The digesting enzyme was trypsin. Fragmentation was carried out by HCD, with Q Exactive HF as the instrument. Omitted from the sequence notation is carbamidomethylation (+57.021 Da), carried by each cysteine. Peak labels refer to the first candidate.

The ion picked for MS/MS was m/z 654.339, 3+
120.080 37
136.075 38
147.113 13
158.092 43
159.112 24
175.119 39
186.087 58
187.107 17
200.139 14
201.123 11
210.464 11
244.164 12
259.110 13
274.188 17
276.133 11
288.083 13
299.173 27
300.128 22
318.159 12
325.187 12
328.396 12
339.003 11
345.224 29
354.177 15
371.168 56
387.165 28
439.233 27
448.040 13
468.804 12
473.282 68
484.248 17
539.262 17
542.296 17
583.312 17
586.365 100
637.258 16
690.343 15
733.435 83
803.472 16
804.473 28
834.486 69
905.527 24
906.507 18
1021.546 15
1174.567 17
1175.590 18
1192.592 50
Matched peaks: 120.080: imm(F); 158.092: a2; 159.112: int(VS-CO); 175.119: y1; 186.087: b2; 187.107: int(VS); 274.188: y2; 288.083: int(GDD); 299.173: int(NAI); 300.128: b3; 345.224: y3; 371.168: b4; 473.282: y4; 484.248: b5; 583.312: b6; 586.365: y5; 733.435: y6; 834.486: y7; 905.527: y8; 1174.567: y11-H2O; 1192.592: y11
Interpretation: NANAIVSVGDDATFLQAVR [99%]
PTMs: none | Share of listed intensity explained: 66% | Backbone bonds with an ion: 14 of 18 | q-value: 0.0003 | Neutral mass: 1959.995 Da | Stretches of unproven order: N1-A2, S7-V8, G9-D11